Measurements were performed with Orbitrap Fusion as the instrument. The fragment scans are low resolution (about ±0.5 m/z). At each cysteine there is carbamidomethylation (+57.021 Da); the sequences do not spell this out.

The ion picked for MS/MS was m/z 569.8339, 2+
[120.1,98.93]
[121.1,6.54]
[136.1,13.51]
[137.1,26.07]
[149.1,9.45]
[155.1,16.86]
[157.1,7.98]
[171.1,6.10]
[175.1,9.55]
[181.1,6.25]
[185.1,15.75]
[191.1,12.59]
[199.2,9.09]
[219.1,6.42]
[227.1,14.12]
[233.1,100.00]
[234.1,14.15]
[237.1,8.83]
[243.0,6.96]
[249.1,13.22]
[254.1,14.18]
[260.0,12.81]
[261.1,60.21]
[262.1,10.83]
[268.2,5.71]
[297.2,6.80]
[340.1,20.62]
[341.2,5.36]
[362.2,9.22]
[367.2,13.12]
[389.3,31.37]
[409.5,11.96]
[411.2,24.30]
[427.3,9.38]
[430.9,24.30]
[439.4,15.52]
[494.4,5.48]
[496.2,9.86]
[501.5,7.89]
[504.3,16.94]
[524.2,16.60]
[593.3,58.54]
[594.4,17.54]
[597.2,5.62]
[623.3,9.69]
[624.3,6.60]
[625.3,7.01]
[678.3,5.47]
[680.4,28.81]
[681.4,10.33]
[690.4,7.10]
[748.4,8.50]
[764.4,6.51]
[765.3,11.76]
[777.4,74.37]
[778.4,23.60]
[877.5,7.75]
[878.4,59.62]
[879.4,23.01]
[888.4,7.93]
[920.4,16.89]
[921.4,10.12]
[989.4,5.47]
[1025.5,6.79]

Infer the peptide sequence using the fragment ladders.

The precursor has m/z 569.8339 and charge 2+, which gives a neutral mass of 1137.653 Da.

y ions read from the C-terminal end; the starting point is water plus a proton (19.018):
y 155.1: +136.1 = a gap that this step does not resolve
y 254.1: +99.0 = V
y 367.2: +113.1 = L/I
y 496.2: +129.0 = E
y 593.3: +97.1 = P
y 680.4: +87.1 = S
y 777.4: +97.0 = P
y 878.4: +101.0 = T
y 1025.5: +147.1 = F
Between the last y ion and the whole peptide (MH+): 113.2 = L/I

Take a proton (1.007) as the start and read the b series from the N-terminus:
b2 261.1: +260.1 = a gap consistent with E + M, or F + L/I, or L/I + M(+15.99), or P + Y
b3 362.2: +101.1 = T

What the steps support is LFTPSPELV<136.1>; they leave the rest open. Read L as L or I.

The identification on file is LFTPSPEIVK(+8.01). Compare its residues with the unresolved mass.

136.1 = K(+8.01) (calculated 136.109)
Its calculated mass is 1137.653 Da, and the precursor gives 1137.653.

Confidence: 99%
Peak annotations: Imm-F = 120.1; y1-18 = 137.1; y1 = 155.1; a2 = 233.1; y2-17 = 237.1; b2-18 = 243.0; y2 = 254.1; b2 = 261.1; y5^2+ = 297.2; b3 = 362.2; y3 = 367.2; y7^2+ = 389.3; y4 = 496.2; y5 = 593.3; y5 isotope = 594.4; b6-18 = 625.3; y6 = 680.4; y6 isotope = 681.4; y7 = 777.4; y7 isotope = 778.4; y8 = 878.4; y8 isotope = 879.4; y9 = 1025.5